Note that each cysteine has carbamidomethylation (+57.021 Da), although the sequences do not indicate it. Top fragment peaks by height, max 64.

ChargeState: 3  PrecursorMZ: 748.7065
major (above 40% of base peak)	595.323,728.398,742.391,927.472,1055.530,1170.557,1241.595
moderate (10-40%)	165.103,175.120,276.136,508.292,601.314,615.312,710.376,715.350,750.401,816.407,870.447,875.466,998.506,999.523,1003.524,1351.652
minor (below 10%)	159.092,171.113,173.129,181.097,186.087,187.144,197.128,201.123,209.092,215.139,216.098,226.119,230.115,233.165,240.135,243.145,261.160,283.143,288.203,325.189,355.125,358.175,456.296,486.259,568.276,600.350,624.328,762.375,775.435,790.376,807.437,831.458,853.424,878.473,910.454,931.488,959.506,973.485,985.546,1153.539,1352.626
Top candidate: NKDGSLLFQAN(+0.98)GAGQFSGYLR
Match confidence: 99%
Modifications: deamidation on N11; Molecular formula: C99H150N28O32; Explained intensity: 73%; Bond coverage: 16 of 20; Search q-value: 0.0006; Protein: Phage tail protein (HWQ14_08370, A0A7H8UCV9); Location: 400-420; Observed mass: 2243.098 Da; Stretches of unproven order: N1-K2, G4-L6, G18-Y19
Matched peaks: [(173.13, "SL-CO internal"), (175.12, "y1"), (186.09, "GQ internal"), (201.12, "SL internal"), (226.12, "b2-NH3"), (233.17, "LF-CO internal"), (243.15, "b2"), (261.16, "LF internal"), (276.14, "FQ internal"), (288.20, "y2"), (358.18, "b3"), (508.29, "y4"), (595.32, "y5"), (615.31, "b6"), (728.40, "b7"), (742.39, "y6"), (853.42, "y7-NH3"), (870.45, "y7"), (875.47, "b8"), (910.45, "y8-NH3"), (927.47, "y8"), (998.51, "y9"), (1003.52, "b9"), (1055.53, "y10"), (1153.54, "y11-NH3"), (1170.56, "y11"), (1241.60, "y12"), (1351.65, "y13-H2O"), (1352.63, "y13-NH3")]

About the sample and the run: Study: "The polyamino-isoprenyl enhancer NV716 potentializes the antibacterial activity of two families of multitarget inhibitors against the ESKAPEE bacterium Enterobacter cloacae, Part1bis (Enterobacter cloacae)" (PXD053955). Organism: Enterobacter cloacae. Sample details: strain: ATCC 23355; material: cell lysate; extract: streptavidin enrichment of click-labelled proteins. Proteins were digested with trypsin. Run on Q Exactive Plus. Fragments with a clear isotope pattern were recalculated as singly charged ions.